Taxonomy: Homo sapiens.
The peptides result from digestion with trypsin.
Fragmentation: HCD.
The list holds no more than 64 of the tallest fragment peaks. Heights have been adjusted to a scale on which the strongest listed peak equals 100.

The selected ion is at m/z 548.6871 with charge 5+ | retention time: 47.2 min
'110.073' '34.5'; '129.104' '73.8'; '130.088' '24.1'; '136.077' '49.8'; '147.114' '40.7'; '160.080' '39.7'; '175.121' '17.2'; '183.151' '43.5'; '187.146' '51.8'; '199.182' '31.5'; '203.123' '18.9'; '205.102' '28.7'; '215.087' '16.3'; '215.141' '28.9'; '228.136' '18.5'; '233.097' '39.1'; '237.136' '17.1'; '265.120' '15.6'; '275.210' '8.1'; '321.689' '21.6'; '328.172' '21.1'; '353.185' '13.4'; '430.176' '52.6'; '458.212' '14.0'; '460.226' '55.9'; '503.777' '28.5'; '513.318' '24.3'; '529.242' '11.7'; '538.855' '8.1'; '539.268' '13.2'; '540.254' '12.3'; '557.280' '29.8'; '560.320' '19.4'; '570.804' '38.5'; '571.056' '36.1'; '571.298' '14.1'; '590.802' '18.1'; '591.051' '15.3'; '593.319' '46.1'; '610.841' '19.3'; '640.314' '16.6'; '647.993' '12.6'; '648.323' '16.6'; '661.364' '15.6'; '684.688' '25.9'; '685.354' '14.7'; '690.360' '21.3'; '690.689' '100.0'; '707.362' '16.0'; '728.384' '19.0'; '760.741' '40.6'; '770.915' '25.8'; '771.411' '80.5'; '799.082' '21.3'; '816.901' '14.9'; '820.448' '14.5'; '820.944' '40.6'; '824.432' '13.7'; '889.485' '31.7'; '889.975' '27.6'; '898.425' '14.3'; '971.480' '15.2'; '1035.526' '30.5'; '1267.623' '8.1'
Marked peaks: y1 +K (147.114) | y2 +K (275.210) | y8^2+ (503.777) | y9^2+ +L (560.320) | y10^2+ +T (610.841) | y11^2+ +T (661.364) | y13^2+ +GY (771.411) | y14^2+ +V (820.944) | y15^2+ +H (889.485) | y15^3+ (593.319) | y17^2+ +YE (1035.526) | y17^3+ (690.689) | y18^3+ +I (728.384) | y19^3+ +P (760.741) | b2 +MT (233.097) | b4 +IN (460.226) | b5 +P (557.280) | y1-18 (129.104) | y1-17 (130.088) | b2-18 (215.087) | b3-18 (328.172) | b5-18 (539.268) | b5-17 (540.254) | b10-18^2+ (590.802) | a2 (205.102) | int TI-28 (187.146) | int TI (215.141) | int IN (228.136) | int HV (237.136) | int YT (265.120) | int YEH (430.176) | int YEHV (529.242) | int PIYEH (640.314) | imm(H) (110.073) | imm(Y) (136.077)
Sequences that fit:
1) MTINPIYEHVGYTTLN(deam)REPAYKK [confident, 99%]
Monoisotopic mass: 2738.3738 Da
Error: +9.2 ppm
Matched intensity: 66%
Bond coverage: 13 of 22
Species: Homo sapiens
Measured neutral mass: 2738.399 Da
Order not shown by the fragments: M1-T2, I3-N4, Y7-E8, G11-Y12, N16-Y21